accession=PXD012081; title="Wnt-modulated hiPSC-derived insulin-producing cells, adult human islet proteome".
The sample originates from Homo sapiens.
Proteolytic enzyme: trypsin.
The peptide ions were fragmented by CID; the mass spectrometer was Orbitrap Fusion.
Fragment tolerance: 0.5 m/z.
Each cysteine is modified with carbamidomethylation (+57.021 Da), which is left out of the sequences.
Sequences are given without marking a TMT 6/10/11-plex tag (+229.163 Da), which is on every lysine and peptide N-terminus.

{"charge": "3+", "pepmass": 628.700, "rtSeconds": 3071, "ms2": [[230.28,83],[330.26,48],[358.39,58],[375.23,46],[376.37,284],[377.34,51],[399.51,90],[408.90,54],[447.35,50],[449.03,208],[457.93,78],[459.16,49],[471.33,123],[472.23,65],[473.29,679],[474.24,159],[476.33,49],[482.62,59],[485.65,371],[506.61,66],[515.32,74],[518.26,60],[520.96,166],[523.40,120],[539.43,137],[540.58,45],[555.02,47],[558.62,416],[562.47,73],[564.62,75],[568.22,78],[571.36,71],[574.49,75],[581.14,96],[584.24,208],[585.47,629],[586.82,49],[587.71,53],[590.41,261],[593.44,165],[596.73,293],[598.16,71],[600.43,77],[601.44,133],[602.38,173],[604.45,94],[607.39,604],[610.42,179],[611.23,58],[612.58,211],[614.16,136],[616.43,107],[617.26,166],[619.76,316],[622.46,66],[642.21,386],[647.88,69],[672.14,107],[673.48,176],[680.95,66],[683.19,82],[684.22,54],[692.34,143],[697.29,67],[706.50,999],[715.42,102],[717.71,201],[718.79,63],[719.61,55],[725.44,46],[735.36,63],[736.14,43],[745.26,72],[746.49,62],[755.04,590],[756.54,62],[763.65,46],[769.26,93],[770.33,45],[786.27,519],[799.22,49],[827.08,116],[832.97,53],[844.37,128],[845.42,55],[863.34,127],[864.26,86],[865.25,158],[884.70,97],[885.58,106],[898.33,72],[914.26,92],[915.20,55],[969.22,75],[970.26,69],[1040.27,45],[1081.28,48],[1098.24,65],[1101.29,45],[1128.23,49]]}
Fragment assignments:
376.37	y1+ +K
473.29	y2+ +P
602.38	y3+ +E
715.42	y4+ +L
763.65	y11++
515.32	b2+ +ER
745.26	b4+ +ET
471.33	b6++ +VP
585.47	b8++ +VE
642.21	b9++ +L
706.50	b10++ +E
755.04	b11++ +P
616.43	a3+
520.96	b7++ or y7++
844.37	y5+ or b5+
377.34	y1+ 13C
474.24	y2+ 13C
Suggested sequence: ERETVPVELEPK
P(correct): 0.99
Modifications: only the fixed ones; Theoretical neutral mass: 1883.0770 Da; Bond coverage: 8 of 11; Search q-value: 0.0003; Source protein: OTU domain-containing protein 4 (OTUD4, Q01804); Protein positions: 971-982